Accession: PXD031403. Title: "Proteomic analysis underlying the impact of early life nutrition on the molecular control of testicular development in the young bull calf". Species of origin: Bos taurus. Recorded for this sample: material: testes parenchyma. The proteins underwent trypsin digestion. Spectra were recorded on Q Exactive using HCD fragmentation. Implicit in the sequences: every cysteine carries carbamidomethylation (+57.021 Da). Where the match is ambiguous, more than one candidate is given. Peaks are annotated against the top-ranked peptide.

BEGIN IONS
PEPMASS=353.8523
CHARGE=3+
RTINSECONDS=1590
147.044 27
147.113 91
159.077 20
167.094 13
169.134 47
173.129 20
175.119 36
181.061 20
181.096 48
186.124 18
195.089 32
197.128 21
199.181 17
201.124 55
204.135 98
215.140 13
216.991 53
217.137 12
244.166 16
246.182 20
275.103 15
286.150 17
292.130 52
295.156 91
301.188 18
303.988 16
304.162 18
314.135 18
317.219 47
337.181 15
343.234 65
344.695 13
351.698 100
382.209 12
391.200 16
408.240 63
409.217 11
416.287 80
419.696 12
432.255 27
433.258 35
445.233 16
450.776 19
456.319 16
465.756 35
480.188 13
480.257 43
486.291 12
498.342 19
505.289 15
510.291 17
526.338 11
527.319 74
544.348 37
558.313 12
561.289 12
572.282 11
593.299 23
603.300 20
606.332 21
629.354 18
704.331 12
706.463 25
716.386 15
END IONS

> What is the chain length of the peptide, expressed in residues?
Peptide length = 8 residues.

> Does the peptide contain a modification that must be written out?
No modification to report.

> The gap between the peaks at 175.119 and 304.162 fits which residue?
The residue matching the gap of 129.043 is glutamate (E), residue mass 129.043.

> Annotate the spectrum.
y1 175.119, y2 304.162, y4++ 295.156, y5++ 351.698, y6++ 408.240, y7++ 465.756, y2-H2O 286.150, y4-NH3 572.282

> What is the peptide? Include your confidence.
EDLIREER
Est. probability: 99%

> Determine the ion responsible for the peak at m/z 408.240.
The ion y6++ accounts for m/z 408.240: the last 6 residues (LIREER), charge 2+.